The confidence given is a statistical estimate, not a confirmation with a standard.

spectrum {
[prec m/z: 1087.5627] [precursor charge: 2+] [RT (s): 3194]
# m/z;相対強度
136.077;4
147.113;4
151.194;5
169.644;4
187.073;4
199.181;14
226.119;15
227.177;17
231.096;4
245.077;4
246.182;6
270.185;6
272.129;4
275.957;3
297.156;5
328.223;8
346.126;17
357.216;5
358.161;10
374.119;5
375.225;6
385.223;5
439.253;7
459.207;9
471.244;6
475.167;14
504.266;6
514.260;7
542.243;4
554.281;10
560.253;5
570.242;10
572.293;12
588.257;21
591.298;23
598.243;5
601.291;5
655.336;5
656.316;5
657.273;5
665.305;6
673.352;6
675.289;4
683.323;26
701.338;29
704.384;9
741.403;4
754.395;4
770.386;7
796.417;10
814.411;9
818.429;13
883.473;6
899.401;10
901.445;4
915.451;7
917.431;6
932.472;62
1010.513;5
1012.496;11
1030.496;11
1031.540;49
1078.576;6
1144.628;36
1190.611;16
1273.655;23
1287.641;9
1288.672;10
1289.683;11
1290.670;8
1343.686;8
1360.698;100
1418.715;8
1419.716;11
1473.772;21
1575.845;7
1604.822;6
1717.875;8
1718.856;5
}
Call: ILTEDEISELVNNLSEEVK
Reliability: near certain
Modified residues: none
Intensity explained: 68%
Bond coverage: 17 of 18
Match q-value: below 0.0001
Protein match: Alkyl hydroperoxide reductase/ Thiol specific antioxidant/ Mal allergen (Celly_2819, F0RBI6)
Location: 196-214
Protein's organism: Cellulophaga lytica
Order not shown by the fragments: none
Peak labels: 147.113 y1, 199.181 a2, 227.177 b2, 231.096 internal-TE, 245.077 internal-ED, 246.182 y2, 328.223 b3, 346.126 internal-TED, 357.216 y3-H2O, 358.161 internal-DEI, 374.119 internal-EDE, 375.225 y3, 439.253 b4-H2O, 459.207 internal-LTED, 475.167 internal-TEDE, 504.266 y4, 554.281 b5-H2O, 572.293 b5, 591.298 y5, 683.323 b6-H2O, 701.338 b6, 704.384 y6, 796.417 b7-H2O, 814.411 b7, 818.429 y7, 901.445 b8, 915.451 y8-NH3, 932.472 y8, 1012.496 b9-H2O, 1030.496 b9, 1031.540 y9, 1144.628 y10, 1273.655 y11, 1343.686 y12-NH3, 1360.698 y12, 1473.772 y13, 1717.875 y15

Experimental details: Organisms in this study: Cellulophaga lytica and Pseudosulfitobacter pseudonitzschiae. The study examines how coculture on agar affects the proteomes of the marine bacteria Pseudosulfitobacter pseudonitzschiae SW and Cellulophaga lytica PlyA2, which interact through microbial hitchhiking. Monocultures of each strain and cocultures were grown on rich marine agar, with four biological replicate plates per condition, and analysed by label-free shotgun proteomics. Experimental condition: material: cells from agar colonies; medium: RMAR agar (1.2% agar). Digested with trypsin. The measurements used Orbitrap Exploris 480 as the mass spectrometer and HCD for fragmentation.